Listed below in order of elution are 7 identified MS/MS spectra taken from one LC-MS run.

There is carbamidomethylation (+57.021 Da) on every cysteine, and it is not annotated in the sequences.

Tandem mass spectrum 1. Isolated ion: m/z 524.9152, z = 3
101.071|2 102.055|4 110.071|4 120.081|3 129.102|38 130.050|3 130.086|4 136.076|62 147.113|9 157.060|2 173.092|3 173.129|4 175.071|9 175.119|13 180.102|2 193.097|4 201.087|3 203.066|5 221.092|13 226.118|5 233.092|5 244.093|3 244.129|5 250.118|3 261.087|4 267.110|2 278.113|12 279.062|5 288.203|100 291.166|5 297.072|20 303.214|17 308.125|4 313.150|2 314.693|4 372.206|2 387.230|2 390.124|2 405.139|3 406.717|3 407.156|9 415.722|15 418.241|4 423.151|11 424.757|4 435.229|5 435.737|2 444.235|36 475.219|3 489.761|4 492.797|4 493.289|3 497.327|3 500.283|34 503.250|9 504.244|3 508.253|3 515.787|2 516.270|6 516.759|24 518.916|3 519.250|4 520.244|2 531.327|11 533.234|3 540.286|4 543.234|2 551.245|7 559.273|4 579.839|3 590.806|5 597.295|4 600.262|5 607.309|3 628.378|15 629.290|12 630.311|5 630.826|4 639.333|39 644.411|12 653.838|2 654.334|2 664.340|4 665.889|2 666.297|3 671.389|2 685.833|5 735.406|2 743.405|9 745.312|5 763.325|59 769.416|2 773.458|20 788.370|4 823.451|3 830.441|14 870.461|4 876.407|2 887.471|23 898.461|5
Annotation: 136.08 = imm Y | 129.10 = y1-18 | 629.29 = y11^2 | 503.25 = y5 | 147.11 = y1 | 175.07 = a2 | 685.83 = y12^2 | 203.07 = b2 | 291.17 = y3 | 597.30 = y11-64^2 | 130.09 = y1-17 | 101.07 = imm Q | 654.33 = y12-64^2 M+1 | 653.84 = y12-64^2
Best hit: DSLSM(ox)TQKYPDGSK [highly likely]
Intensity explained: 19%
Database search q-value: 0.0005
Protein's organism: Bacteroides intestinalis
Precursor neutral mass: 1571.724 Da
Probably mixed in: YNEILDKR, 2+, precursor 525.78. Ions: 175.12 = y1 | 278.11 = b2 | 303.21 = y2 | 407.16 = b3 | 418.24 = y3 | 520.24 = b4 | 531.33 = y4 | 644.41 = y5

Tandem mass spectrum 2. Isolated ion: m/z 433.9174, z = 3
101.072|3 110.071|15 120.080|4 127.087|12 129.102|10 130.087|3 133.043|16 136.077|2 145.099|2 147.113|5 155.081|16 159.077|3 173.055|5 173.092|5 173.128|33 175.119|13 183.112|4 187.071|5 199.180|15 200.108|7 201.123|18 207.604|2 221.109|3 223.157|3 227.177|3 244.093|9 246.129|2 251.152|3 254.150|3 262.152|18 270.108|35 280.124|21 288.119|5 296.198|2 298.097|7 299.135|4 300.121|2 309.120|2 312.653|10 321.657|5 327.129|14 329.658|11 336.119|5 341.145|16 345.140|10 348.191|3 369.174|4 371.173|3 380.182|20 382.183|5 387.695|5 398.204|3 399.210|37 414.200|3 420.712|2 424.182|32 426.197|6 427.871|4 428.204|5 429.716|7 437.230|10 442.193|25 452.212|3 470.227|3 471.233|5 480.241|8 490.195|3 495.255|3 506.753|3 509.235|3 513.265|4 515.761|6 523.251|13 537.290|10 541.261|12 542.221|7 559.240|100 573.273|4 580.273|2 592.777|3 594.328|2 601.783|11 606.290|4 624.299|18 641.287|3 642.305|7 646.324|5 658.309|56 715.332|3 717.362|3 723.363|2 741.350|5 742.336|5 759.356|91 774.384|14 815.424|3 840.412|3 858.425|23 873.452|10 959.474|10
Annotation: 199.18 = a2 | 774.38 = y8 | 129.10 = y1-18 | 437.23 = y9^2 | 873.45 = y9 | 537.29 = y11^2 | 147.11 = y1 | 387.70 = y8^2 | 646.32 = y6 | 130.09 = y1-17 | 717.36 = y7 | 227.18 = b2
Best hit: IITVVGAGGNRDK [highly likely]
Intensity explained: 9%
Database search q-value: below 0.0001
Precursor neutral mass: 1298.730 Da

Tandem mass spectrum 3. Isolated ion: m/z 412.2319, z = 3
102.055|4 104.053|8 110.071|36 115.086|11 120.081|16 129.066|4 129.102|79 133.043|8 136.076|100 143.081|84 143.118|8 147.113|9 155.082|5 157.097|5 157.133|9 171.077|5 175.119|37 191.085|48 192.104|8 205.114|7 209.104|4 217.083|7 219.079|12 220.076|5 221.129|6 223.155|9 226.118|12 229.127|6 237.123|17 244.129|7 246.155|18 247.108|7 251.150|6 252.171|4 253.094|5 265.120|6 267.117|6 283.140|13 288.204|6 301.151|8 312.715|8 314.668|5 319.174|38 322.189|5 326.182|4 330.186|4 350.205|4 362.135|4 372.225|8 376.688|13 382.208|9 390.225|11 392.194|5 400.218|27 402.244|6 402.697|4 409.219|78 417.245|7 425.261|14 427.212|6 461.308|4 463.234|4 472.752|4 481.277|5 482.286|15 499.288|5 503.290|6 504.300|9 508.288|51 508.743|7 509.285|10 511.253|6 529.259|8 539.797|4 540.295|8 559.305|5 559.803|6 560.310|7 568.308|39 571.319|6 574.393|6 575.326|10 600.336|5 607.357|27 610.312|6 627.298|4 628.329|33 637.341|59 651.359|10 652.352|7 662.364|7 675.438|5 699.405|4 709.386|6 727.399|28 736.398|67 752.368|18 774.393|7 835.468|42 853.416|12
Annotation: 136.08 = imm Y | 129.10 = a2 | 409.22 = y3 | 736.40 = y6 | 508.29 = y4 | 835.47 = y7 | 568.31 = y10^2 | 175.12 = y1 | 628.33 = b6 | 727.40 = b7 | 607.36 = y5 | 400.22 = b4 | 246.16 = y2 | 482.29 = y8^2 | 382.21 = b4-18 | 372.23 = a4 | 301.15 = internal GDK | 560.31 = y10-18^2 M+2 | 205.11 = y3^2 | 244.13 = a3 | 559.80 = y10-18^2 M+1 | 229.13 = y2-17 | 709.39 = b7-18 | 392.19 = y3-17 | 499.29 = b5 | 559.31 = y10-18^2 | 157.10 = b2 | 600.34 = a6 | 481.28 = b5-18 | 314.67 = b6^2 | 102.06 = imm E | 699.41 = a7 | 539.80 = y9^2
Best hit: VGDKVEVVYAR [almost certain]
Intensity explained: 51%
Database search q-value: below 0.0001
Precursor neutral mass: 1233.674 Da
Probably mixed in: SMYTDPDHLR, 3+, precursor 412.19. Ions: 219.08 = b2 | 288.20 = y2 | 425.26 = y3 | 637.34 = y5 | 752.37 = y6 | 853.42 = y7

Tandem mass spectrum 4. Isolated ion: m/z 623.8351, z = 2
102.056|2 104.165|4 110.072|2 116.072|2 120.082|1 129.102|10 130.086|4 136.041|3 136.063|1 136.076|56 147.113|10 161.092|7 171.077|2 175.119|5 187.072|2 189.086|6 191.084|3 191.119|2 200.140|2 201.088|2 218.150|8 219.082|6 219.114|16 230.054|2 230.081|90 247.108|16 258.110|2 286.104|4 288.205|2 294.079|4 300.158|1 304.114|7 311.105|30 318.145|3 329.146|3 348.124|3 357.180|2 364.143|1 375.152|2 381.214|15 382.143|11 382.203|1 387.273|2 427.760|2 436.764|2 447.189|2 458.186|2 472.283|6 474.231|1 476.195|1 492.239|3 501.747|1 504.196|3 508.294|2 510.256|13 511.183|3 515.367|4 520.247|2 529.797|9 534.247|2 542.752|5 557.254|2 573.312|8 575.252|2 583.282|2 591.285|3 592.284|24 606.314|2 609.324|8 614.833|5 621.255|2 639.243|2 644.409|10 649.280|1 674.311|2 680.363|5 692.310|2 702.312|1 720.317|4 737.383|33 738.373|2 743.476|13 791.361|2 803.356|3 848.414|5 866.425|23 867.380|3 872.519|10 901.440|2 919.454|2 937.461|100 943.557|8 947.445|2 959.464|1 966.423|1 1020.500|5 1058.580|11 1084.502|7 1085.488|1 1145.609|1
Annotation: 743.48 = y6 | 1058.58 = y9 | 644.41 = y5 | 872.52 = y7 | 529.80 = y9^2 | 573.31 = y10^2 | 943.56 = y8 | 161.09 = a2 | 304.11 = b3 | 472.28 = y8^2 | 189.09 = b2 | 614.83 = precursor-18^2 | 175.12 = y1 | 515.37 = y4 | 286.10 = b3-18 | 504.20 = b5 | 375.15 = b4 | 387.27 = y3 | 288.21 = y2 | 102.06 = imm E | 171.08 = b2-18 | 436.76 = y7^2 | 427.76 = y7-18^2 | 959.46 = b9 | 1145.61 = y10
Best hit: TSDAEVEKVLR [almost certain]
Intensity explained: 18%
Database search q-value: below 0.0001
Precursor neutral mass: 1245.656 Da
Probably mixed in: YM(ox)AEGAVEYAK, 2+, precursor 624.28. Ions: 147.11 = y1 | 218.15 = y2 | 311.11 = b2 | 381.21 = y3 | 382.14 = b3 | 510.26 = y4 | 511.18 = b4 | 609.32 = y5 | 639.24 = b6 | 680.36 = y6 | 737.38 = y7 | 866.43 = y8 | 937.46 = y9 | 1084.50 = y10

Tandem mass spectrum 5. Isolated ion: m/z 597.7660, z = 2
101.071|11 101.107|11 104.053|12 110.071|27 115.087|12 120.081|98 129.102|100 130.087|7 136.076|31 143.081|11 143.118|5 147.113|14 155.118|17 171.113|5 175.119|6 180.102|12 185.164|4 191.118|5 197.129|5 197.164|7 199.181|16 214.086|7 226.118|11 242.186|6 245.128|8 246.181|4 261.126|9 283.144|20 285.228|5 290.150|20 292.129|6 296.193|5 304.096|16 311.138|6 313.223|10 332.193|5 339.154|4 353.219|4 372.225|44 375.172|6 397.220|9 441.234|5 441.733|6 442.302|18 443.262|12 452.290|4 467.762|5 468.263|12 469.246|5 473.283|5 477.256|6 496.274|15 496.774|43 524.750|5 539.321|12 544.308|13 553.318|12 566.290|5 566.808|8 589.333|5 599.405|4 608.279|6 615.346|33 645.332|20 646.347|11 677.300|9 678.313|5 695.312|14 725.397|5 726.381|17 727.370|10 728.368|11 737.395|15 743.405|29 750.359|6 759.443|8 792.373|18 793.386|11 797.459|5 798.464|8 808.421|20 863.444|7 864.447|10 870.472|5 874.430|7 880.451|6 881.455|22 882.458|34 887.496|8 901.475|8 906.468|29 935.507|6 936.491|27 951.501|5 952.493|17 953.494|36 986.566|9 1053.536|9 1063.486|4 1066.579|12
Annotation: 645.33 = y6 | 792.37 = y7 | 304.10 = b3 | 104.05 = imm M | 101.07 = imm Q | 728.37 = y7-64 | 175.12 = y1 | 473.28 = y4 | 1063.49 = y10
Best hit: MGDVM(ox)GDLQGR [highly likely]
Intensity explained: 8%
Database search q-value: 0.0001
Precursor neutral mass: 1193.517 Da
Probably mixed in: AAFYQATAPQK, 2+, precursor 598.31. Ions: 143.08 = b2 | 147.11 = y1 | 290.15 = b3 | 372.23 = y3 | 443.26 = y4 | 544.31 = y5 | 615.35 = y6 | 743.41 = y7 | 906.47 = y8 | 1053.54 = y9

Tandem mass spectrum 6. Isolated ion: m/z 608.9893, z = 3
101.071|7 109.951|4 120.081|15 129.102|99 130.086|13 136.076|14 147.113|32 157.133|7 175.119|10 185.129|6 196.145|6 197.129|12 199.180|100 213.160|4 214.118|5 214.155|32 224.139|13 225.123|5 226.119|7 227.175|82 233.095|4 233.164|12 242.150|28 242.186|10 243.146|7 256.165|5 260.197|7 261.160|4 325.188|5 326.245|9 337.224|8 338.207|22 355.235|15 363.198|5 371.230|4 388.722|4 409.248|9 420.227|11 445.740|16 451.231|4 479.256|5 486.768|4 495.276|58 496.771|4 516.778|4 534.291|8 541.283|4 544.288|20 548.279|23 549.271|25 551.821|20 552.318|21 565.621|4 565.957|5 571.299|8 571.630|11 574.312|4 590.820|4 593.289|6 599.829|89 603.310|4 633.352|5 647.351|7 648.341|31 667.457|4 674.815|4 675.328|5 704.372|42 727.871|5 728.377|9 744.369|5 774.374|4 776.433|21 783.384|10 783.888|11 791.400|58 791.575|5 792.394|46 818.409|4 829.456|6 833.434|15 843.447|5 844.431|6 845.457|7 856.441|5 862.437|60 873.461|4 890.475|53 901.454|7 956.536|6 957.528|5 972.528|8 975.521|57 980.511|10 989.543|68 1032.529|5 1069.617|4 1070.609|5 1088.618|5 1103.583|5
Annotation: 129.10 = y1-18 | 792.39 = y14^2 | 147.11 = y1 | 120.08 = imm F | 833.43 = y8 | 130.09 = y1-17 | 783.89 = y14-17^2 | 571.63 = y15^3 M+1 | 242.19 = b2 | 980.51 = y9 | 783.38 = y14-18^2 | 571.30 = y15^3 | 534.29 = y5 | 845.46 = b7 | 856.44 = y15^2 | 727.87 = y13^2 | 633.35 = y6 | 603.31 = b5 | 496.77 = b8^2 | 371.23 = b3
Best hit: LKEMTNKFEAVTNATK [highly likely]
Intensity explained: 20%
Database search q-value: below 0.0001
Precursor neutral mass: 1823.946 Da
Probably mixed in: LIVNKVECIK, 2+, precursor 608.36. Ions: 227.18 = b2 | 260.20 = y2 | 326.25 = b3 | 420.23 = y3 | 549.27 = y4 | 648.34 = y5 | 776.43 = y6 | 890.48 = y7 | 989.54 = y8 | 1069.62 = b9

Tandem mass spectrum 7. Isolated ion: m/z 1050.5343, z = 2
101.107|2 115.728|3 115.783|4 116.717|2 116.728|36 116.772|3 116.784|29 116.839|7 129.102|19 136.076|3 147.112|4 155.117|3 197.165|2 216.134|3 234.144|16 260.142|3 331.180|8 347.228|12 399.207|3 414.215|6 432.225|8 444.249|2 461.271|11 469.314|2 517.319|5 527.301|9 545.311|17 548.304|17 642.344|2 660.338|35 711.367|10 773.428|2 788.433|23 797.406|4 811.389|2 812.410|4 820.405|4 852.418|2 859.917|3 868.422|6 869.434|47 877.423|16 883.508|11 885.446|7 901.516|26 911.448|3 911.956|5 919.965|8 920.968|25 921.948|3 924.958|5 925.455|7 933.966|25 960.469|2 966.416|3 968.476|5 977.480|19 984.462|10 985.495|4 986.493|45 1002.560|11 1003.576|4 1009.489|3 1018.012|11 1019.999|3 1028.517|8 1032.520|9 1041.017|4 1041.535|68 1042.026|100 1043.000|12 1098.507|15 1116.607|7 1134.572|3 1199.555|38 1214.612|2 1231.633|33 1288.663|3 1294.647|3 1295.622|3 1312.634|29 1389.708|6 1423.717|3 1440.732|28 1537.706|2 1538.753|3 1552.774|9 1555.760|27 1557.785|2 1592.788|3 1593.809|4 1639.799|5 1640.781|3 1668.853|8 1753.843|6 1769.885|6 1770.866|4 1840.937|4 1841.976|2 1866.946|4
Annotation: 1042.03 = precursor-17^2 | 1041.54 = precursor-18^2 | 869.43 = y8 | 986.49 = y18^2 | 1199.56 = y11 | 660.34 = b6 | 1231.63 = b11 | 1312.63 = y12 | 1440.73 = y13 | 1555.76 = y14 | 901.52 = b8 | 933.97 = b17^2 | 920.97 = y17^2 | 788.43 = b7 | 129.10 = y1-18 | 977.48 = b18^2 | 545.31 = b5 | 548.30 = y5 | 877.42 = b16^2 | 234.14 = y2 | 1098.51 = y10 | 347.23 = y3 | 883.51 = b8-18 | 1002.56 = b9 | 461.27 = y4 | 711.37 = y6 | 984.46 = y9 | 527.30 = b5-18 | 1552.77 = b14 | 432.23 = b4 | 1668.85 = y15 | 331.18 = b3 | 925.46 = b17-17^2 | 1116.61 = b10 | 885.45 = y16^2 | 1389.71 = b13 | 1769.89 = y16 | 1753.84 = b16 | 414.22 = b4-18 | 868.42 = b16-18^2 | 968.48 = b18-18^2 | 924.96 = b17-18^2 | 911.96 = y17-18^2 | 1639.80 = b15 | 517.32 = a5 | 147.11 = y1 | 812.41 = y7 | 820.41 = b15^2 | 1840.94 = y17 | 216.13 = y2-18 | 1288.66 = b12 | 260.14 = b2 | 1423.72 = y13-17 | 1295.62 = y12-17 | 136.08 = imm Y | 852.42 = y8-17 | 811.39 = b15-18^2 | 1214.61 = b11-17 | 444.25 = y4-17 | 101.11 = a1
Best hit: KMATIDKLTNDGTYSNLSK [almost certain]
Intensity explained: 81%
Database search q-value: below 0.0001
Precursor neutral mass: 2099.054 Da

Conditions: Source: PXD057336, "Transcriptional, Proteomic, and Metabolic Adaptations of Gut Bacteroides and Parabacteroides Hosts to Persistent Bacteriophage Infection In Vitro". Proteolysis was carried out with trypsin. Mass spectrometer: Orbitrap Exploris 480. Fragmentation method: HCD.